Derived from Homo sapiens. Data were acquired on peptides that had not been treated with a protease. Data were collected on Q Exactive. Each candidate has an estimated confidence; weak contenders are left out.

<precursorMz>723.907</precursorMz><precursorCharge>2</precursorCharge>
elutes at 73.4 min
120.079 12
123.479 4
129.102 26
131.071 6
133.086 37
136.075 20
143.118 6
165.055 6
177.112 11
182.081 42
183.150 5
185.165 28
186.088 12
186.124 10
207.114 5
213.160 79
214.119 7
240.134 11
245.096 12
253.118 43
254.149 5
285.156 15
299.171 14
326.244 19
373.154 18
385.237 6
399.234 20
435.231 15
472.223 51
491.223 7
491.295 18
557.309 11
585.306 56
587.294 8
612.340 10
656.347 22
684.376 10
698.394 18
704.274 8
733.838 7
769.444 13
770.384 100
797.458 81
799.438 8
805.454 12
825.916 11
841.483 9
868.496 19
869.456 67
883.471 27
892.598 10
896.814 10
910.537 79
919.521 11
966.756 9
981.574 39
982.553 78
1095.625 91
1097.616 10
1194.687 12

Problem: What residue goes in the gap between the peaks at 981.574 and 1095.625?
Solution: Gap of 114.051 observed, consistent with residue mass 114.043 for asparagine (N).

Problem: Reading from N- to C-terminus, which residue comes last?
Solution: Tyrosine (Y)

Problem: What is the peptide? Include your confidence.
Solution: IVIPM[Oxidation]QVLANVAY - almost certain, 99%

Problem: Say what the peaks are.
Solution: imm. Y at 136.08; y1 at 182.08; a2 at 185.17; b2 at 213.16; y2 at 253.12; internal ANV at 285.16; internal LAN at 299.17; b3 at 326.24; internal PM[Oxidation]Q at 373.15; internal PM[Oxidation]QV at 472.22; internal PM[Oxidation]QVL at 585.31; internal PM[Oxidation]QVLA at 656.35; b6 at 698.39; b7 at 797.46; b8 at 910.54; b9 at 981.57; b10 at 1095.63; b11 at 1194.69

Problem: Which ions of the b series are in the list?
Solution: b2, b3, b6, b7, b8, b9, b10 and b11.

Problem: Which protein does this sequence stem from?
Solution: Protein GPR108 (GPR108, Q9NPR9), residues 370 to 382.

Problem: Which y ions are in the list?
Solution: y1 and y2.

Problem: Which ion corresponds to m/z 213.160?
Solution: Peak at m/z 213.160, assigned b2: the first 2 residues (IV), charge 1+.